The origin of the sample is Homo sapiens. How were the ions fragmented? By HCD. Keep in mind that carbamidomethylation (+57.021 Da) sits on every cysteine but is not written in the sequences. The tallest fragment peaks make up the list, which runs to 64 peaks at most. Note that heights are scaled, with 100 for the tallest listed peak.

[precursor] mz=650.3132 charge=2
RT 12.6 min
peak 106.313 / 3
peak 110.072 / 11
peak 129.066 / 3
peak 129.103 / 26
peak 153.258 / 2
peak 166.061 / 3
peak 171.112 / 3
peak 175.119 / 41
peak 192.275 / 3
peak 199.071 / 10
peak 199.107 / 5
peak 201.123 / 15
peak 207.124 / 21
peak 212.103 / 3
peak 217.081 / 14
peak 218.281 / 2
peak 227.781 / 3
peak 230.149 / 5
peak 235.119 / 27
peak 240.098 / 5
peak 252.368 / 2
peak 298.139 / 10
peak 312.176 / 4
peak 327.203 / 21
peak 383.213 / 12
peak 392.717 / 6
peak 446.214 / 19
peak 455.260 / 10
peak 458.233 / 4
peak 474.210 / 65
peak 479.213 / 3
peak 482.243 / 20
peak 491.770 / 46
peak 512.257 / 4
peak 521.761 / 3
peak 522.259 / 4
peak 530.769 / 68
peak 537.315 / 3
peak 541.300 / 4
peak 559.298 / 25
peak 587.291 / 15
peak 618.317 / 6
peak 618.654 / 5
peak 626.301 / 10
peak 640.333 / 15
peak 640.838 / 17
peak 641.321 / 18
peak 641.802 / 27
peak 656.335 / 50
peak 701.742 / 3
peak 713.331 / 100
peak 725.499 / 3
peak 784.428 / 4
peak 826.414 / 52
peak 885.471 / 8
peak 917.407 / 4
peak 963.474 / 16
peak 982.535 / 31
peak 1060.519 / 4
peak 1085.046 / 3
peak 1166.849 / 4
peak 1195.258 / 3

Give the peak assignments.
175.12 → y1 +R
312.18 → y2 +H
383.21 → y3 +A
512.26 → y4 +E
626.30 → y5 +N
713.33 → y6 +S
826.41 → y7 +I
963.47 → y8 +H
482.24 → y8²⁺
1060.52 → y9 +P
530.77 → y9²⁺
240.10 → b2 +[Gln->pyro-Glu]-QQ
474.21 → b4 +PH
587.29 → b5 +I
917.41 → b8 +SNE
521.76 → y9-H2O²⁺
522.26 → y9-NH3²⁺
212.10 → a2
446.21 → a4
559.30 → a5
641.80 → precursor-NH3²⁺
201.12 → int(IS)
207.12 → int(PH-CO)
235.12 → int(PH)
110.07 → H immonium

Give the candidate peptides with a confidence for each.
{"[Gln->pyro-Glu]-QQPHISNEAHR": 0.99}

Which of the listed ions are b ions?
b2, b4, b5 and b8.